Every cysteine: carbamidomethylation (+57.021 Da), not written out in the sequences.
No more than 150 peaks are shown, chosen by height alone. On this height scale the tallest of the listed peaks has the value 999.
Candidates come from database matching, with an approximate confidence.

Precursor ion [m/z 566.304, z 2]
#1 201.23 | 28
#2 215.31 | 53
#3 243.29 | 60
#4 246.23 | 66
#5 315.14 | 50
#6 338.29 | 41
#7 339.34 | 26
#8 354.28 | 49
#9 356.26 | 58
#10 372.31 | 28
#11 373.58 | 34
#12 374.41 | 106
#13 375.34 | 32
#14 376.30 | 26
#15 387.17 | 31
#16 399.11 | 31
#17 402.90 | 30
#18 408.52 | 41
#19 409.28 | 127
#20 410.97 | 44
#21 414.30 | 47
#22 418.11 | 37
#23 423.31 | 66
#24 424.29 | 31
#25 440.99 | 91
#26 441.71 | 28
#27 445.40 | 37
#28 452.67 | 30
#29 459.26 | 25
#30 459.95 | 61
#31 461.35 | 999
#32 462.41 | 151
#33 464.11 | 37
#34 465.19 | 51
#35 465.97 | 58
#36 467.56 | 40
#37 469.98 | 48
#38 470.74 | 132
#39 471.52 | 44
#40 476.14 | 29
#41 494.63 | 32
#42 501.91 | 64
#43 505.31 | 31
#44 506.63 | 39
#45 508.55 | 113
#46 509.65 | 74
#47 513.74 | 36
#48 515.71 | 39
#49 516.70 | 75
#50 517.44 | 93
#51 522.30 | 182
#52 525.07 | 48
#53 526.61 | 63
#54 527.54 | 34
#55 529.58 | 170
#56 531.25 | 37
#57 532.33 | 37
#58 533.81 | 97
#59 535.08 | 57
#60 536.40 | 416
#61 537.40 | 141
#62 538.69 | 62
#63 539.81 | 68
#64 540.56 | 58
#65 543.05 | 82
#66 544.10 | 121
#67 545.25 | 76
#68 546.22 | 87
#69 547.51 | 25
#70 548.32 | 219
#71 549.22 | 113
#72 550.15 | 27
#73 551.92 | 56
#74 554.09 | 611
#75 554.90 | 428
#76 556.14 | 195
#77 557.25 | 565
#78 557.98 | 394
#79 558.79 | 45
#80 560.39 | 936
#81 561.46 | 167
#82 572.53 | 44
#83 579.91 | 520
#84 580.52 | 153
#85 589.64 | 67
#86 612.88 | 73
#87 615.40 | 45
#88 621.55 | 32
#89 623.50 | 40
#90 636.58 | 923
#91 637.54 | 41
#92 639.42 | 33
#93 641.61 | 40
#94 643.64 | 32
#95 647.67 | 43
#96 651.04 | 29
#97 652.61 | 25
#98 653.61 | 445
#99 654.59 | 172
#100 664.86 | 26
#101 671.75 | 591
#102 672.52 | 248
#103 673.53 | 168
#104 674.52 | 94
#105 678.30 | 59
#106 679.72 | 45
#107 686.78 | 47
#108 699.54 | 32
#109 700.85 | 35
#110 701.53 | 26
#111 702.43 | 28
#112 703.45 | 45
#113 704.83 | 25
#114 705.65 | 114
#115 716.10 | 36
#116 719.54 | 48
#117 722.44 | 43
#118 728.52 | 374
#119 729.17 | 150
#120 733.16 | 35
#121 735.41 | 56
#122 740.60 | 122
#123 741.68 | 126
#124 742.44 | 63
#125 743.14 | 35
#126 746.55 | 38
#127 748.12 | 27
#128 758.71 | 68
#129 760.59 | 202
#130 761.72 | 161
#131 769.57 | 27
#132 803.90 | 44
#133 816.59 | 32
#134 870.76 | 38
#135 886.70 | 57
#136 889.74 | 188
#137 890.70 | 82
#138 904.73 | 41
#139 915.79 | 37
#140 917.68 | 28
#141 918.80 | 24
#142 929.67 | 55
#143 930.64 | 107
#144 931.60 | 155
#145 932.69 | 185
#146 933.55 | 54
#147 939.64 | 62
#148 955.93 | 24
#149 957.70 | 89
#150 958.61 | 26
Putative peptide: ELESLVSQAR [confident, 99%]
Formula: C47H82N14O18; Calculated monoisotopic mass: 1130.5932 Da; Measured neutral mass: 1130.593 Da
Fragment annotation: y4+ = 461.35, y5+ = 560.39, prec-H2O++ = 557.25, y7+ = 760.59, y8+ = 889.74, y6+ = 673.53, y5+ iso1 = 561.46, y4+ iso1 = 462.41, b7-H2O+ = 740.60, y3+ = 374.41, y6+ iso1 = 674.52, b9+ = 957.70, y8+ iso1 = 890.70, y2+ = 246.23, b9-H2O+ = 939.64, b2+ = 243.29, a2+ = 215.31, b3-H2O+ = 354.28, y3+ iso1 = 375.34, b3+ = 372.31, b9+ iso1 = 958.61, b4+ = 459.26

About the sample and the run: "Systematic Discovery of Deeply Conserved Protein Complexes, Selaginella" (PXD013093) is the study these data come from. Sample species: Selaginella moellendorffii. Experimental condition: run type: fraction series; material: green tissue; extract: native protein extract, size exclusion chromatography; fraction: SEC fraction 30. Proteolysis was carried out with trypsin. Acquisition instrument: Orbitrap Fusion Lumos. MS2 resolution: low (0.5 m/z tolerance).